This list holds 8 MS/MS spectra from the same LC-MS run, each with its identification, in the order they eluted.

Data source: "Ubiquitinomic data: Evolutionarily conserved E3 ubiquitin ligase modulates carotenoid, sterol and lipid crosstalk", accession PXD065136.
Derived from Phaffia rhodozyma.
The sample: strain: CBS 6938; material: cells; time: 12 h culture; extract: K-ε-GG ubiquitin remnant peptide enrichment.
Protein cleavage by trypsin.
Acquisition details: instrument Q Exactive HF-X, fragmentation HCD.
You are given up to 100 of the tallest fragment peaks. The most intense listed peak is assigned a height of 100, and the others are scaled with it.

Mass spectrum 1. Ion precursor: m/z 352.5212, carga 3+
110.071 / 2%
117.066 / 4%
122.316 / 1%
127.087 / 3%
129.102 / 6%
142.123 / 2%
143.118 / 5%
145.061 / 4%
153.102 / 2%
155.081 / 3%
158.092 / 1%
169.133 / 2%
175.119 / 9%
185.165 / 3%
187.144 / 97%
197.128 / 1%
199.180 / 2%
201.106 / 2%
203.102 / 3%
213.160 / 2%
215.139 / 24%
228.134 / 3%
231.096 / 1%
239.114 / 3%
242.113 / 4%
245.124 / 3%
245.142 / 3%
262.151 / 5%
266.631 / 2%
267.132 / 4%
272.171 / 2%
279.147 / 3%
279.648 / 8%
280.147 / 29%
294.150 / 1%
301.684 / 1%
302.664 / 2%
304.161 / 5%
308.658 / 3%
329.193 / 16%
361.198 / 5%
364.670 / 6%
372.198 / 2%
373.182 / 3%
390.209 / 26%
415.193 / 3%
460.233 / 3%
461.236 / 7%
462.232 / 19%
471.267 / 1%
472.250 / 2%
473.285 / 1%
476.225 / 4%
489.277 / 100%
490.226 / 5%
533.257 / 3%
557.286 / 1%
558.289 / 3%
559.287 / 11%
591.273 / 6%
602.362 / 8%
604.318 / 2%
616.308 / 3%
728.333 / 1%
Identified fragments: y1 +R (175.119), y2 +E (304.161), y4 +AS (462.232), y5 +E (591.273), y6 +H (728.333), y6^2+ (364.670), y7^2+ +T (415.193), y1-NH3 (158.092), y3-H2O (373.182), a2 (199.180), immonium H (110.071)
Likeliest peptide: LITHEASER (highly likely)
Protein's organism: Phaffia rhodozyma
Measured neutral mass: 1054.542 Da
Stretches of unproven order: A6-S7

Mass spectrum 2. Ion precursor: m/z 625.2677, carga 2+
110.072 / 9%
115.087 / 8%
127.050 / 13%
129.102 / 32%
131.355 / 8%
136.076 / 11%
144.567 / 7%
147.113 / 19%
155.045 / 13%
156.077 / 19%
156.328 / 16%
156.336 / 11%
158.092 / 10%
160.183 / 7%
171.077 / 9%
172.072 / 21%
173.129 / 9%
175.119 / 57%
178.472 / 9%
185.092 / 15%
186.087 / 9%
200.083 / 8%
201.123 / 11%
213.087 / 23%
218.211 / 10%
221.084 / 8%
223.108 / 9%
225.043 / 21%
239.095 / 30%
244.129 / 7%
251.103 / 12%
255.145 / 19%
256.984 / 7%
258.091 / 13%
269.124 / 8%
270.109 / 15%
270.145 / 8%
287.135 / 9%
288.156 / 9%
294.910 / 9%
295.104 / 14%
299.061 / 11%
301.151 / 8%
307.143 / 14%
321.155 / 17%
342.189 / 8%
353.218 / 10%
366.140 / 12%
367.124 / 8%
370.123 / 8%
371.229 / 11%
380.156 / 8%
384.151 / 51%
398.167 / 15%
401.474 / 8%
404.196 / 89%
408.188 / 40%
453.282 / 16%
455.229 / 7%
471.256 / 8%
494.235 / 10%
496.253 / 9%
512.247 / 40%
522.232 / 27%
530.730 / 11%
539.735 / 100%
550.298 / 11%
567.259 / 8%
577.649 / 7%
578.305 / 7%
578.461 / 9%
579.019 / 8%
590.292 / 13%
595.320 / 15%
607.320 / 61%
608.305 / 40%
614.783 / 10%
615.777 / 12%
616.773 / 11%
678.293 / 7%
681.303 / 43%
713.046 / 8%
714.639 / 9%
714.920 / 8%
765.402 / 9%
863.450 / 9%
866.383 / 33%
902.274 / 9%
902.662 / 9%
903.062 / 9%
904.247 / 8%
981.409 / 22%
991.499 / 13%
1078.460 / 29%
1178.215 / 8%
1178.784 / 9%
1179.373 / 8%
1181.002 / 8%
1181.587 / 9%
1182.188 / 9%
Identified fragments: y1 +K (147.113), y2 +C[Carbamidomethyl] (307.143), y3 +P (404.196), y4 +Y (567.259), y6 +GG (681.303), y8 +GQ (866.383), y9 +D (981.409), y10 +P (1078.460), y10^2+ (539.735), b2 +GN (172.072), b3 +P (269.124), b4 +D (384.151), y1-H2O (129.102), y10-H2O^2+ (530.730), b2-NH3 (155.045), b4-H2O (366.140), b4-NH3 (367.124), internal PDG (270.109), internal PDGQ (398.167), immonium Y (136.076)
Likeliest peptide: GNPDGQGGYPC[Carbamidomethyl]K (almost certain)
Protein's organism: Phaffia rhodozyma
Measured neutral mass: 1248.521 Da
Stretches of unproven order: G1-N2, G5-Q6

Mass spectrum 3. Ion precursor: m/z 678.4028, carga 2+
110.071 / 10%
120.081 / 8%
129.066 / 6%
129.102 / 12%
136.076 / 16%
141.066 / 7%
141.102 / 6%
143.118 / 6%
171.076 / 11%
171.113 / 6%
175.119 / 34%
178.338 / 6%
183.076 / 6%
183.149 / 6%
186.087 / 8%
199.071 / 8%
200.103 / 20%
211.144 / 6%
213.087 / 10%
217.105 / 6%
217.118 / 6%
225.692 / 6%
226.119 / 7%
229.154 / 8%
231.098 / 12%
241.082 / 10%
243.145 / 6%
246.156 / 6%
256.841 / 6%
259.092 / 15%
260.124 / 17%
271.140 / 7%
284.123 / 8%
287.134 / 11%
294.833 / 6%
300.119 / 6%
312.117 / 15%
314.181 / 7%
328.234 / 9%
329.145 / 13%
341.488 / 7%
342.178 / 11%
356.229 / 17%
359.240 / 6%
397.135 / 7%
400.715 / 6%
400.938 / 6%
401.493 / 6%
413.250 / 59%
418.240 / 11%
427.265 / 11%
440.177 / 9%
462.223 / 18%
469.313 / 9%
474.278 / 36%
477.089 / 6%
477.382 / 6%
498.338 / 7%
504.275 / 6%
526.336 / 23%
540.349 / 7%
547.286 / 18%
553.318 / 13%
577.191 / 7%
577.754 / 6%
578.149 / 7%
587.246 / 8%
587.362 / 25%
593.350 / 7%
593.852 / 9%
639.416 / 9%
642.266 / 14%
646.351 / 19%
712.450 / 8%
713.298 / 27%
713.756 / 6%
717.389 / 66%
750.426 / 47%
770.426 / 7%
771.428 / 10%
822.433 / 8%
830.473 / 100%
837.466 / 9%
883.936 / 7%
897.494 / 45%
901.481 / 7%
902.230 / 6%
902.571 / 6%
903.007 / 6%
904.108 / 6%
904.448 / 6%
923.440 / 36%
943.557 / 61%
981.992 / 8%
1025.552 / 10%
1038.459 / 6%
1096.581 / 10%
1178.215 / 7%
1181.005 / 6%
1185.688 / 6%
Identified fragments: y1 +R (175.119), y2 +A (246.156), y4 +TA (418.240), y5 +E (547.286), y6 +V (646.351), y7 +A (717.389), y8 +I (830.473), y9 +I (943.557), y10 +K[GG] (1185.688), y10^2+ (593.350), b2 +VA (171.113), b3 +K[GG] (413.250), b4 +I (526.336), b5 +I (639.416), a2 (143.118), a4 (498.338), internal AK[GG]I (427.265), internal K[GG]II (469.313), internal AK[GG]II (540.349), y10^2+ isotope (593.852)
Likeliest peptide: VAK[GG]IIAVETAAR (almost certain)
Protein's organism: Phaffia rhodozyma
Measured neutral mass: 1354.791 Da
Stretches of unproven order: V1-A2, T9-A10

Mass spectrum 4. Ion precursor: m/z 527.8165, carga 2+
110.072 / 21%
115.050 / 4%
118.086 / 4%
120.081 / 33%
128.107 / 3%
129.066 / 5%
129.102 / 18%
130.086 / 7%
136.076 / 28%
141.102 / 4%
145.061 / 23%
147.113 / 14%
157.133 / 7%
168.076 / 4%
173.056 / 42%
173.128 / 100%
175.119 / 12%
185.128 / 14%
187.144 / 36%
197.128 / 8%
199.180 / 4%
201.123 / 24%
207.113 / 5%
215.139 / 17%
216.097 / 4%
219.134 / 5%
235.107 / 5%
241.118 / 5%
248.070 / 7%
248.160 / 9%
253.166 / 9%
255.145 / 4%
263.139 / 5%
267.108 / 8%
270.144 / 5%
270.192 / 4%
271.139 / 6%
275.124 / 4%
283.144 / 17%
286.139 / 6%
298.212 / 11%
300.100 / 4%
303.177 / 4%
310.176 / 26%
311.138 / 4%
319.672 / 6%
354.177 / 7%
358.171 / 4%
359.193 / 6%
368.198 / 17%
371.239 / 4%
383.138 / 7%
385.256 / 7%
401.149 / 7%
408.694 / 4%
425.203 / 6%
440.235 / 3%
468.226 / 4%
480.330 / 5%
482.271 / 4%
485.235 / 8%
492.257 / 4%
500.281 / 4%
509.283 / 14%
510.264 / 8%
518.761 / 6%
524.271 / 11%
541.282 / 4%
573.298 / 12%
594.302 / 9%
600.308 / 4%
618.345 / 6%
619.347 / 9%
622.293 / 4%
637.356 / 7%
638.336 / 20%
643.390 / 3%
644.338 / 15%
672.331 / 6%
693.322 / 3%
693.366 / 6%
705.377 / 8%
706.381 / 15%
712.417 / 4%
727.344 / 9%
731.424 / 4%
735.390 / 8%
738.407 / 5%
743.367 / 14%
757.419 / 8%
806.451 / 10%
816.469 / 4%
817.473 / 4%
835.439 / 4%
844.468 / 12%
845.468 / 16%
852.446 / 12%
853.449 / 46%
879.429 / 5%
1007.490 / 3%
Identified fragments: y1 +K (147.113), y7 (573.298), y8 +A (644.338), y9 +L (757.419), b2 +AL (185.128), b3 +L (298.212), y1-H2O (129.102), y1-NH3 (130.086), a2 (157.133)
Likeliest peptide: ALLLAGGPGTGK (highly likely)
Protein's organism: Phaffia rhodozyma
Measured neutral mass: 1053.618 Da
Stretches of unproven order: A1-L2, G6-G11
Another precursor seems to contribute: FYAGDDIPR (2+), giving y1 (175.119), b2 (311.138), y3 (385.256), y4 (500.281), y6 (672.331), y7 (743.367)

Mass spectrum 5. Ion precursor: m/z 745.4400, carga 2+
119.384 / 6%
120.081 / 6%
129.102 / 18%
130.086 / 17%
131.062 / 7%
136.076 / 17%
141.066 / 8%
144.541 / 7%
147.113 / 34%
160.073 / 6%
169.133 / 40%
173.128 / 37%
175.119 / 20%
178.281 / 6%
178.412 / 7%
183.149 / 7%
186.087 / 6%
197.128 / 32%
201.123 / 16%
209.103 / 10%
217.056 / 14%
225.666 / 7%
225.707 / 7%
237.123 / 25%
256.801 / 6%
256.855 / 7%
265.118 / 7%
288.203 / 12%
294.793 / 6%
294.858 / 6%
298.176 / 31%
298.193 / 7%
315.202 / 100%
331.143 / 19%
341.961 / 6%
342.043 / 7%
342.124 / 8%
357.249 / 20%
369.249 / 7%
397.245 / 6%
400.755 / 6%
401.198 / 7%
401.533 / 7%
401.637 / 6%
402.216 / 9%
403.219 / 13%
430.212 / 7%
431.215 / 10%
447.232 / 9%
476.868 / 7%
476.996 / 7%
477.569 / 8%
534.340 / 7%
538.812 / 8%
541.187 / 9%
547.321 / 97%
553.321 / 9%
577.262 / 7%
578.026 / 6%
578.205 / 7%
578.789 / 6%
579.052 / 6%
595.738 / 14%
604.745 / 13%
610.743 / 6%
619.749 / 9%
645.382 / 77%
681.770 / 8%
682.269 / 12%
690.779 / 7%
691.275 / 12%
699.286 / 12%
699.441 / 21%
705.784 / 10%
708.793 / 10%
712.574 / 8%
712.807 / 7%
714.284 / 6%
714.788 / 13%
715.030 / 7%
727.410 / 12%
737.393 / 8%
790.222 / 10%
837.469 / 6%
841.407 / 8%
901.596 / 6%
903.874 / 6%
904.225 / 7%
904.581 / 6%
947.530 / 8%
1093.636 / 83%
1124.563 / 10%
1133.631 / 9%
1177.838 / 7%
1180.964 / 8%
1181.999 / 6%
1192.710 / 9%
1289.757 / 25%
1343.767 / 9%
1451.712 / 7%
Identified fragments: y1 +K (147.113), y3 +PI (357.249), y10 (1093.636), y10^2+ (547.321), y11 +V (1192.710), y12 +P (1289.757), y12^2+ (645.382), b2 +SL (201.123), b3 +P (298.176), b4 +V (397.245), b11 (1133.631), b13 +PI (1343.767), y1-H2O (129.102), y1-NH3 (130.086), y10-NH3^2+ (538.812), a2 (173.128), a4 (369.249)
Likeliest peptide: SLPVPPRPSTTPIK (highly likely)
Protein's organism: Phaffia rhodozyma
Measured neutral mass: 1488.865 Da
Stretches of unproven order: S1-L2, P5-T11, P12-I13

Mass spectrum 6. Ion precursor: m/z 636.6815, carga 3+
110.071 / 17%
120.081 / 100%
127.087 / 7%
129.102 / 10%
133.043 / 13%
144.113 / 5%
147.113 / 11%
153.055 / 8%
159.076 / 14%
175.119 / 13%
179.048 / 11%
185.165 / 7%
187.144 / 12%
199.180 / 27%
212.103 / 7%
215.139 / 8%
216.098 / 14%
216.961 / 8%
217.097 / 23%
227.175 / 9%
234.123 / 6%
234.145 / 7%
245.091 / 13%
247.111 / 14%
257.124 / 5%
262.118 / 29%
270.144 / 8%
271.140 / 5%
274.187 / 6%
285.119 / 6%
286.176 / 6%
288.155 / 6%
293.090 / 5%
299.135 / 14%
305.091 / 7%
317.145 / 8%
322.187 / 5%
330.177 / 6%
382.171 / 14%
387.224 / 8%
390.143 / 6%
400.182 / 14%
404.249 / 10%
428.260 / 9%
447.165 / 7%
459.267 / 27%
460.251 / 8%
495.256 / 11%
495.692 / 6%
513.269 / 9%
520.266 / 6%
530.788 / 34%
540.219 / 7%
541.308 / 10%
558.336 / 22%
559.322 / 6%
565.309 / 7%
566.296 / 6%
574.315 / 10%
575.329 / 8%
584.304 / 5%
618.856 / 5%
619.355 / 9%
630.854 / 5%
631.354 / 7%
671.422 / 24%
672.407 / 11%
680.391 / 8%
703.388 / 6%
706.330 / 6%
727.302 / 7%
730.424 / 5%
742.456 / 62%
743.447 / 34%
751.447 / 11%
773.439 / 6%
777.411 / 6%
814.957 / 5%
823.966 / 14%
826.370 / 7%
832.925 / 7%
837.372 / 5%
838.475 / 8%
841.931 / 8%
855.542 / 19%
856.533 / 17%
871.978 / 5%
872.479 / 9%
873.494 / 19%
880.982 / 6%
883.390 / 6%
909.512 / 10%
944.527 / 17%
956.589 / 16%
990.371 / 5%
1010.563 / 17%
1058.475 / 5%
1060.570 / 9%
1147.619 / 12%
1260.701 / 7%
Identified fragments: y1 +K (147.113), y2 +S (234.145), y4 +GL (404.249), y5 +H (541.308), y7 +PI (751.447), y8 +S (838.475), y9 +A (909.512), y10 +T (1010.563), y11 +H (1147.619), y11^2+ (574.315), y12 +I (1260.701), y12^2+ (630.854), y13^2+ +V (680.391), y15^2+ +SV (773.439), y16^2+ +T (823.966), y17^2+ +N (880.982), b2 +FN (262.118), y1-H2O (129.102), y4-NH3 (387.224), y11-H2O^2+ (565.309), y16-H2O^2+ (814.957), y17-H2O^2+ (871.978), b2-NH3 (245.091), a2 (234.123), internal TSV-H2O (270.144), internal SVV (286.176), internal TSV (288.155), immonium H (110.071), immonium F (120.081), y12^2+ isotope (631.354), y17-H2O^2+ isotope (872.479)
Likeliest peptide: FNTSVVIHTASPIHGLSK (almost certain)
Protein's organism: Phaffia rhodozyma
Measured neutral mass: 1907.023 Da
Stretches of unproven order: S4-V5, P12-I13, G15-L16

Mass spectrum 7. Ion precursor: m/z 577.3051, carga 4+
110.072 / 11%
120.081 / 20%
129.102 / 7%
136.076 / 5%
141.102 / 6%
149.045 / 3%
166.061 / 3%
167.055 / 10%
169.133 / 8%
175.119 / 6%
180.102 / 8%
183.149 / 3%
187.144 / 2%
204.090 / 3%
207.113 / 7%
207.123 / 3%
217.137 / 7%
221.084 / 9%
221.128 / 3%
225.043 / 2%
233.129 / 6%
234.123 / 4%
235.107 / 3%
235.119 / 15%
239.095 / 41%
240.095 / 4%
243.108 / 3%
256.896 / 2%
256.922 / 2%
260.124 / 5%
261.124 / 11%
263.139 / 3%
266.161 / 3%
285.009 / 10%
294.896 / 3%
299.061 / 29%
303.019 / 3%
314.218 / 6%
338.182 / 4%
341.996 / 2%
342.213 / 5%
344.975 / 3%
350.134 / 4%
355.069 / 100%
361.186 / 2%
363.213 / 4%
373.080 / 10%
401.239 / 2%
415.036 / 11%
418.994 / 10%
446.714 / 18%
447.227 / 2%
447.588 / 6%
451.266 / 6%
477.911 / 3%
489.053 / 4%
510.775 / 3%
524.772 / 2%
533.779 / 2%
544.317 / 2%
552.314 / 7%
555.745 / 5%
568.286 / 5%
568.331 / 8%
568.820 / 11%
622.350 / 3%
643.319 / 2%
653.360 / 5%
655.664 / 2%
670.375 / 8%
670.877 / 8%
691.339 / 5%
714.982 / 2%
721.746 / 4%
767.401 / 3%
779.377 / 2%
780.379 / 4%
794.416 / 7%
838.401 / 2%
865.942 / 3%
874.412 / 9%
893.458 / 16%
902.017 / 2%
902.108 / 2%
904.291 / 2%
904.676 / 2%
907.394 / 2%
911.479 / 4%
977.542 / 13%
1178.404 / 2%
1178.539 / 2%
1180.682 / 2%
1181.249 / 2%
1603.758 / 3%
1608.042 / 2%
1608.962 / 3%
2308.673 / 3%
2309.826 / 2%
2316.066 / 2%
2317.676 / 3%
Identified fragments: y1 +R (175.119), y2 +Y (338.182), y3 +L (451.266), y4 +T (552.314), y5 +T (653.360), y6 +N (767.401), y8 +PI (977.542), y11^2+ +PHK (670.375), y14^2+ +DFE (865.942), y16^3+ +SF (655.664), b2 +K[GG]V (342.213), b5 +SFD (691.339), b6 +F (838.401), y9-H2O^2+ (544.317), a2 (314.218), immonium H (110.072), immonium F (120.081), immonium Y (136.076), y11^2+ isotope (670.877)
Likeliest peptide: K[GG]VSFDFEPHKPINTTLYR (almost certain)
Protein's organism: Phaffia rhodozyma
Measured neutral mass: 2305.191 Da
Stretches of unproven order: K1-V2, S3-F4, P8-K10, P11-I12

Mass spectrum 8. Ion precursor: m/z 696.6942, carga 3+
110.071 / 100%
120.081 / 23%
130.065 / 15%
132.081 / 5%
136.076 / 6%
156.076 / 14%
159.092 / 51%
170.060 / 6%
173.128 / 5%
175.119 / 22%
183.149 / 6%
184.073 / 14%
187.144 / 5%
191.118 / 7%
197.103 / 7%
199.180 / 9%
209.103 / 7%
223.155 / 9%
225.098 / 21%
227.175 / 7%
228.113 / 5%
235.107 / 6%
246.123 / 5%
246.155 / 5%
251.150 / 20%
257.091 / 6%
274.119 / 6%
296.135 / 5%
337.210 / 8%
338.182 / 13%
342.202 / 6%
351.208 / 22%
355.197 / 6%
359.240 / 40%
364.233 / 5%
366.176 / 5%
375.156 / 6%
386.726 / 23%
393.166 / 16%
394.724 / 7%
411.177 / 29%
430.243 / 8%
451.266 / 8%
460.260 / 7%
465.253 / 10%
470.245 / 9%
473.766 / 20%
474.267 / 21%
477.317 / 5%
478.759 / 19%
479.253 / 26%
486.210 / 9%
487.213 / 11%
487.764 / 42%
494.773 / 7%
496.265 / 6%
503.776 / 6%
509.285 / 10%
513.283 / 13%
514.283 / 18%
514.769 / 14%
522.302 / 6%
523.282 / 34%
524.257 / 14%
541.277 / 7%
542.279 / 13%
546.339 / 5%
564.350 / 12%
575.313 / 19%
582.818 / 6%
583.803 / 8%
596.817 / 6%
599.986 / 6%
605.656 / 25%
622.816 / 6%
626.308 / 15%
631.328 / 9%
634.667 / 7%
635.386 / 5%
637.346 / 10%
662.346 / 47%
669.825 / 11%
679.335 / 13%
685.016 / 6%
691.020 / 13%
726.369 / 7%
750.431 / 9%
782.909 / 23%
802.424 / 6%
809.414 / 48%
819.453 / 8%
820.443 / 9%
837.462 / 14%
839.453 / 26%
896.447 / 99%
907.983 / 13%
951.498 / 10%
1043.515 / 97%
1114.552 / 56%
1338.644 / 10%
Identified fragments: y1 +R (175.119), y2 +A (246.155), y3 +L (359.240), y4 +D (474.267), y5 +T (575.313), y6 +S (662.346), y7 +F (809.414), y8 +S (896.447), y9 +F (1043.515), y10 +A (1114.552), y11^2+ +H (626.308), y12 +S (1338.644), y12^2+ (669.825), y13^2+ +L (726.369), y14^2+ +L (782.909), y15^2+ +L (839.453), y16^2+ +H (907.983), y16^3+ (605.656), y17^2+ +S (951.498), y17^3+ (634.667), b2 +WS (274.119), b3 +H (411.177), b4 +L (524.257), b5 +L (637.346), b6 +L (750.431), b7 +S (837.462), b8^2+ +H (487.764), b9^2+ +A (523.282), b10^2+ +F (596.817), b3-H2O (393.166), b7-H2O (819.453), b8-H2O^2+ (478.759), b9-H2O^2+ (514.283), b11-H2O^2+ (631.328), a2 (246.123), a4 (496.265), p-NH3^3+ (691.020), internal SH-CO (197.103), internal LL-CO (199.180), internal HA (209.103), internal HL-CO (223.155), internal SH (225.098), internal LL (227.175), internal FS (235.107), internal HL (251.150), internal SHA (296.135), internal SHL (338.182), internal HLL (364.233), internal SHLL (451.266), internal HLLL (477.317), immonium H (110.071), immonium F (120.081), immonium W (159.092)
Likeliest peptide: WSHLLLSHAFSFSTDLAR (almost certain)
Protein's organism: Phaffia rhodozyma
Measured neutral mass: 2087.061 Da
Stretches of unproven order: none